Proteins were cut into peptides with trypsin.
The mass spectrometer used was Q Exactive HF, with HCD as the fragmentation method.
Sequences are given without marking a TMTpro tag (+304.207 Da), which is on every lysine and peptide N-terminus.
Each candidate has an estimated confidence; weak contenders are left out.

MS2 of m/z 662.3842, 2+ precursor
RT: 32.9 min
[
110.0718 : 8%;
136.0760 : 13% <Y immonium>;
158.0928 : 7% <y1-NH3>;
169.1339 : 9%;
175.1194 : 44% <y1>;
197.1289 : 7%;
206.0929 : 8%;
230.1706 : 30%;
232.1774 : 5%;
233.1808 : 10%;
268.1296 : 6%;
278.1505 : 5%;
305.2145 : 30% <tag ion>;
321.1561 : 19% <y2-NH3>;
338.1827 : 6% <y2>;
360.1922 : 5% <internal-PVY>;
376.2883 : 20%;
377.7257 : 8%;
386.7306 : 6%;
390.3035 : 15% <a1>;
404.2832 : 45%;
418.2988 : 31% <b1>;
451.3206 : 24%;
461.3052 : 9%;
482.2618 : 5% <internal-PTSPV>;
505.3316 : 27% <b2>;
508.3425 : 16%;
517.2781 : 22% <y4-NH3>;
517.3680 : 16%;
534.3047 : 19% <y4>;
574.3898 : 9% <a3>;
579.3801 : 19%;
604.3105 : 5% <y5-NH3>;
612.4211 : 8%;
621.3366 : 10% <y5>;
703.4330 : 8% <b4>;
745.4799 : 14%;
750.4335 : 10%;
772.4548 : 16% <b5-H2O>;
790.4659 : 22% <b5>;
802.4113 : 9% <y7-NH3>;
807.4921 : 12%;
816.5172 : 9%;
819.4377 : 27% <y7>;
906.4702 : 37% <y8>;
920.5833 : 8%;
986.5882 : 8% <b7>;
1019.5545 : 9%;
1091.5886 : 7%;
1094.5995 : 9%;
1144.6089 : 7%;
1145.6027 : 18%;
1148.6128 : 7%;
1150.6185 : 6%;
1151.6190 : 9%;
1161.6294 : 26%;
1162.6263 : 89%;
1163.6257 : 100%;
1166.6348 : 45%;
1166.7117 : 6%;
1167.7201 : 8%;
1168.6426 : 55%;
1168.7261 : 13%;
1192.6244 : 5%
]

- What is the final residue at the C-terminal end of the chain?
  R, arginine.

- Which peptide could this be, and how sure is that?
  LSPTSPVYR 99%

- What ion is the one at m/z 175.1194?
  The ion y1 accounts for m/z 175.1194: the last residue (R), charge 1+.

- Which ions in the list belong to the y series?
  y1, y2, y4, y5, y7 and y8.